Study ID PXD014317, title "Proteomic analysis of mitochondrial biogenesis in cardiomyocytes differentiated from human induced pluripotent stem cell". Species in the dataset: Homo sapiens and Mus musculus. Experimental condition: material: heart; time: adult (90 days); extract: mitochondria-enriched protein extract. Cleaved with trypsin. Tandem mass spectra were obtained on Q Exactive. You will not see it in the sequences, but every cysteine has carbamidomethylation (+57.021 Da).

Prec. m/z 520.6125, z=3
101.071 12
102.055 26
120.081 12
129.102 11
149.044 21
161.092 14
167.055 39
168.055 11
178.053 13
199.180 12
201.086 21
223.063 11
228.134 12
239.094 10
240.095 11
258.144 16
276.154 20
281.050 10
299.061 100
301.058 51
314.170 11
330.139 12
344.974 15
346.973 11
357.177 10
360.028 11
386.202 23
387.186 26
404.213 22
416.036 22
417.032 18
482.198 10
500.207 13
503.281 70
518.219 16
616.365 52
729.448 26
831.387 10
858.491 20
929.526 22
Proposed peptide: TSGGQSLAELIVQEK
Confidence in the match: secure, 99%
Calculated mass: 1558.8203 Da | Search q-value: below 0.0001 | Source protein: Myosin-binding protein C, cardiac-type (Mybpc3, O70468) | Position in protein: 525-539 | Neutral mass: 1558.816 Da
Peak annotations: {"Imm-Q": 101.071, "Imm-E": 102.055, "y1-H2O": 129.102, "a2": 161.092, "internal AE": 201.086, "internal VQ": 228.134, "y2-H2O": 258.144, "y2": 276.154, "internal LAE": 314.170, "internal SGGQ": 330.139, "internal VQE": 357.177, "y3-H2O": 386.202, "y3-NH3": 387.186, "y3": 404.213, "b6-H2O": 500.207, "y4": 503.281, "b6": 518.219, "y5": 616.365, "y6": 729.448, "b9": 831.387, "y7": 858.491, "y8": 929.526}